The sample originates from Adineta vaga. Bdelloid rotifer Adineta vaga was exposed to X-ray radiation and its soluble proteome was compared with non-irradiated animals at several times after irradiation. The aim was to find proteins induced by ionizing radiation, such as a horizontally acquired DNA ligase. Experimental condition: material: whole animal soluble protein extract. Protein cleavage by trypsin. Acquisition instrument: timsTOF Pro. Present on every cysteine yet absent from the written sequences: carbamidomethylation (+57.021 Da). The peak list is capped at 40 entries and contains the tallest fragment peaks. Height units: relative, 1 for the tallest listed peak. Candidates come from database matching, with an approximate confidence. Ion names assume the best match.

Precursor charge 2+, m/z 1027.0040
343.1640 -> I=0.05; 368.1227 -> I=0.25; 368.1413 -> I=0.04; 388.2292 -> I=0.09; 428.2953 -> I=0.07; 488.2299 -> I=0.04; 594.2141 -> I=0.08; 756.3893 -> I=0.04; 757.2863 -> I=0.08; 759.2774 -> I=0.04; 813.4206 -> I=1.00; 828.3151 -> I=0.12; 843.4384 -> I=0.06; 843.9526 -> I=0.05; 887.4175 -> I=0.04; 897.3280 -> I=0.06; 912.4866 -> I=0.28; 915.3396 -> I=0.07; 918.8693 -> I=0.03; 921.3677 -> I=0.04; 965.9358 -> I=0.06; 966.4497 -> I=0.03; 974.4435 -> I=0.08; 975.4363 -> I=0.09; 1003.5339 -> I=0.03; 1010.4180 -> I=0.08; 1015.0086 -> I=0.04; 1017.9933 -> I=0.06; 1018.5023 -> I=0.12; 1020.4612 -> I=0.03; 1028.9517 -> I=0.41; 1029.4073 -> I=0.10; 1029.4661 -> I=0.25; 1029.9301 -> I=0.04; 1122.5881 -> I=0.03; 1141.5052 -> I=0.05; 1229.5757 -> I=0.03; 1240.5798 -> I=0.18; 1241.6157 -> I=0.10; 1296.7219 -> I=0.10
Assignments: 388.2292: y3, 813.4206: y7, 912.4866: y8, 1296.7219: y12, 843.4384: y15^2, 368.1227: b3, 594.2141: b5, 757.2863: b6, 828.3151: b7, 915.3396: b8, 1141.5052: b10, 1240.5798: b11, 897.3280: b8-H2O, 1010.4180: b9-H2O, 1017.9933: p-H2O^2, 1018.5023: p-H2O^2 iso1
ID: DHDPEYASILVPNVDNVR
Confidence in the match: 0.90
Other contenders: nothing close
Modifications: none
Backbone bonds with an ion: 8 of 17
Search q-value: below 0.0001
Order not fixed by the main ion series: D1-D3, P4-E5, P12-D15, N16-R18